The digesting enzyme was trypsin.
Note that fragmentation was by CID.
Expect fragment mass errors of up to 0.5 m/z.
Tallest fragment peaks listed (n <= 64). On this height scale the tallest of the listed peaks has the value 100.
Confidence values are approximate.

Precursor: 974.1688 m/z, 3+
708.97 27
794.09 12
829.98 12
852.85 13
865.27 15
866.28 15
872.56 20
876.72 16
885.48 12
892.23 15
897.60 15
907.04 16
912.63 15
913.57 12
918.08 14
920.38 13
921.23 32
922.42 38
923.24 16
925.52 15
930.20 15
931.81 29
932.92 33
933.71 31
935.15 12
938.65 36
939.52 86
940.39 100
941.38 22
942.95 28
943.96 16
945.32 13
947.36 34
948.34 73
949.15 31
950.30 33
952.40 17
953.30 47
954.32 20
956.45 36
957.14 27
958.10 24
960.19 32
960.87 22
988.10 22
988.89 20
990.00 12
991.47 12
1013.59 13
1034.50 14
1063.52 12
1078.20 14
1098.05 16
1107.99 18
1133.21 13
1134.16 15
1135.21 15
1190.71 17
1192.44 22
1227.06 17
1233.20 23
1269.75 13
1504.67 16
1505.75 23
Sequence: VADALANAAGH[+57.0215]LDDLPGALSALSDLHAHK
Confidence in the match: 0.25
Could also be: VADALANAAGHLD[+57.0215]DLPGALSALSDLHAHK (prob. 0.05); VADALANAAGHLDD[+57.0215]LPGALSALSDLHAHK (prob. 0.05)
Same sequence; the site is what is uncertain.
Observed mass: 2919.485 Da
Annotated peaks for the first candidate: 708.97 is y14++ or y20+++, 829.98 is b17++, 920.38 is y8, 922.42 is b19++, 956.45 is b20-H2O++, 991.47 is y9, 1034.50 is y19++, 1098.05 is y21++, 1190.71 is y23++, 1504.67 is b15